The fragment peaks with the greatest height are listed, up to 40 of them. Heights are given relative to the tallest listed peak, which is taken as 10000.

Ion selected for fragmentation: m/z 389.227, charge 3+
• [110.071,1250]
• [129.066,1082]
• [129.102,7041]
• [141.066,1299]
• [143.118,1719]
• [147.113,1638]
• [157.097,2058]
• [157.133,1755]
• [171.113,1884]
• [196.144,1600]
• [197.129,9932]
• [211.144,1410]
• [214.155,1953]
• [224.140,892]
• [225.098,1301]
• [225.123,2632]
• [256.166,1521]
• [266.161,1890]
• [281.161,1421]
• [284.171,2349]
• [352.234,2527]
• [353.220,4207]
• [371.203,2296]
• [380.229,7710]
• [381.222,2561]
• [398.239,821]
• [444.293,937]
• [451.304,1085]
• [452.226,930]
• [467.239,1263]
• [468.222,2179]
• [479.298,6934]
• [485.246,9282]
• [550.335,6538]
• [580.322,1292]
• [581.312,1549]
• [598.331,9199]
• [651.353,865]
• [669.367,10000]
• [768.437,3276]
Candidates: {"QLGVVALNSHK": "secure, 99%"}
PTMs: none; Calculated mass: 1164.6615 Da
Peaks accounted for: 669.367 (y6+), 485.246 (y4+), 598.331 (y5+), 380.229 (b4-H2O+), 129.102 (y1-H2O+), 479.298 (b5-H2O+), 550.335 (b6-H2O+), 768.437 (y7+), 225.123 (b2-NH3+), 284.171 (y2+), 371.203 (y3+), 468.222 (y4-NH3+), 157.097 (internal GV), 214.155 (a2+), 266.161 (y2-H2O+), 171.113 (internal LG), 143.118 (internal LG-CO), 147.113 (y1+), 256.166 (internal GVV), 281.161 (b3-H2O+), 225.098 (internal SH), 580.322 (y5-H2O+), 467.239 (y4-H2O+), 110.071 (imm(H)), 452.226 (internal LNSH), 224.140 (b2-H2O+), 651.353 (y6-H2O+), 398.239 (b4+)

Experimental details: The sample analysed here came from Homo sapiens. The digest was prepared with trypsin. The spectra were recorded with HCD fragmentation.